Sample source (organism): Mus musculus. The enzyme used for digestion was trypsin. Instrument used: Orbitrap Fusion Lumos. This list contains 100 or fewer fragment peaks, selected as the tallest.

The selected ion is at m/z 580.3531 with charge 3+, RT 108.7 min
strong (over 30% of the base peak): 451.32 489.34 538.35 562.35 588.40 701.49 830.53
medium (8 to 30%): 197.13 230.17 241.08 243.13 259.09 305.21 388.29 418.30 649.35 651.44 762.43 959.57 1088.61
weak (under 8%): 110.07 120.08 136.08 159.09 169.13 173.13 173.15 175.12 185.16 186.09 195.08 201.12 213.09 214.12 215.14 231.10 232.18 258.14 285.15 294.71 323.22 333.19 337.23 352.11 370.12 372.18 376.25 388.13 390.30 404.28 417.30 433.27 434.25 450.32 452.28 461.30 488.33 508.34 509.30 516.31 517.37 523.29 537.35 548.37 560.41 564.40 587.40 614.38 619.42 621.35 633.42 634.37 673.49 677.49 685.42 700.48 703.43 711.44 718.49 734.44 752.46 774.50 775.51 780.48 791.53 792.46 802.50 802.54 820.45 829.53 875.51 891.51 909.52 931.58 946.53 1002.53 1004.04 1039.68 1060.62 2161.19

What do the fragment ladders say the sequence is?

Taking the precursor at m/z 580.3531 with its charge of 3+, we get a neutral mass of 1738.037 Da.

Starting from water plus a proton (19.018), the y series reads from the C-terminus:
y1 451.32: +432.30 = K(+304.21)
y2 538.35: +87.03 = S
y3 651.44: +113.09 = L/I
y4 780.48: +129.04 = E
y5 909.52: +129.04 = E
Last y -> MH+ (whole peptide): 829.52 = residues not identified by this step

b ions: N-terminus first, starting mass one proton (1.007):
b1 418.30: +417.29 = L/I with the terminal +304.21
b2 489.34: +71.04 = A
b3 588.40: +99.06 = V
b4 701.49: +113.09 = L/I
b5 830.53: +129.04 = E
b6 959.57: +129.04 = E
b7 1088.61: +129.04 = E
From the last b ion to the whole peptide (MH+, less water): 632.42 = residues not identified by this step

Calculated mass 1738.037 Da; matched peptide (tmtpro)-IAVLEEELSK(tmtpro). These steps cannot tell L from I.

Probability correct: 99%
Annotation:
173.13  int(LS-CO)
201.12  int(LS)
215.14  int(LE-CO)
231.10  int(EE-CO)
241.08  int(EE-H2O)
243.13  int(LE)
259.09  int(EE)
305.21  tag ion
370.12  int(EEE-H2O)
372.18  int(LEE)
388.13  int(EEE)
390.30  a1
418.30  b1
451.32  y1
489.34  b2
538.35  y2
560.41  a3
588.40  b3
633.42  y3-H2O
651.44  y3
673.49  a4
701.49  b4
780.48  y4
802.54  a5
830.53  b5
891.51  y5-H2O
909.52  y5
931.58  a6
959.57  b6
1060.62  a7
1088.61  b7